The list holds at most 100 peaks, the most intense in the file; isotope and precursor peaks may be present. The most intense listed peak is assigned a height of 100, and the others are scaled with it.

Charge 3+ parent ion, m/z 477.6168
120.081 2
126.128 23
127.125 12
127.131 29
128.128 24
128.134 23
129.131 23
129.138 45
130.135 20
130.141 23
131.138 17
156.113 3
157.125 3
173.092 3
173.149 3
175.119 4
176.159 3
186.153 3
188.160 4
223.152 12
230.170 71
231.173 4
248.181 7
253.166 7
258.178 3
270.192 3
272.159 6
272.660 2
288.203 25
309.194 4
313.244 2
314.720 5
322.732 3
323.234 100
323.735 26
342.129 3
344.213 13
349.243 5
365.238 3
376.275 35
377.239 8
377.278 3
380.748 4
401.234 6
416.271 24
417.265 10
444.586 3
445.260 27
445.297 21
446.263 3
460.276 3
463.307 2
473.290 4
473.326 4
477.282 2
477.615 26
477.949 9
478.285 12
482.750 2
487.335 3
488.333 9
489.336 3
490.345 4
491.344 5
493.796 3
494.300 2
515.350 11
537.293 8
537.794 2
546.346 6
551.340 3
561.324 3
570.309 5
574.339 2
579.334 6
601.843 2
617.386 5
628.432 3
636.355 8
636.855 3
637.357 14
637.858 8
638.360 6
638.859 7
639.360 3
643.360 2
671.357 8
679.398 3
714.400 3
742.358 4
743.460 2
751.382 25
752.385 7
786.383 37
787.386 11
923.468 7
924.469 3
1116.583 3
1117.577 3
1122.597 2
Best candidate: [TMT6plex]-NTPEDLRK[TMT6plex]
Certainty: secure, 99%
Mods: a TMT 6/10/11-plex tag on the N-terminus and a TMT 6/10/11-plex tag on K8
Chemical formula: C56[13C]8H109N15[15N]2O19
Intensity explained: 65%
Backbone bonds with an ion: 5 of 7
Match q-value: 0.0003
From protein: Homeobox protein cut-like 1 (CUX1, P39880)
Location: 44-51
Measured neutral mass: 1429.829 Da
Stretches of unproven order: P3-E4, L6-R7
Peak annotations: 376.275 -> y1 | 323.234 -> y3^2 | 380.748 -> y4^2 | 493.796 -> y6^2 | 344.213 -> b1 | 445.260 -> b2 | 671.357 -> b4 | 786.383 -> b5 | 515.350 -> y2-NH3 | 258.178 -> y2-NH3^2 | 628.432 -> y3-NH3 | 314.720 -> y3-NH3^2 | 743.460 -> y4-NH3 | 417.265 -> a2 | 643.360 -> a4 | 477.615 -> parent^3 | 342.129 -> PED internal | 230.170 -> whole tag | 126.128 -> tag reporter | 127.125 -> tag reporter | 127.131 -> tag reporter | 128.128 -> tag reporter | 128.134 -> tag reporter | 129.131 -> tag reporter | 129.138 -> tag reporter | 130.135 -> tag reporter | 130.141 -> tag reporter | 131.138 -> tag reporter | 231.173 -> whole tag iso1 | 323.735 -> y3^2 iso1 | 377.278 -> y1 iso1 | 446.263 -> b2 iso1 | 477.949 -> parent^3 iso1 | 478.285 -> parent^3 iso2 | 494.300 -> y6^2 iso1 | 787.386 -> b5 iso1

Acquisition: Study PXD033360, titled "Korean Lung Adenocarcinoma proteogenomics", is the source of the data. Species sampled: Homo sapiens. The sample: material: lung tissue; clinical group: never-smoker lung adenocarcinoma without EGFR or ALK alteration; extract: tryptic peptides, high-pH reversed-phase fraction, global proteome; fraction: 11. Proteolysis: trypsin. Acquisition: HCD on Q Exactive.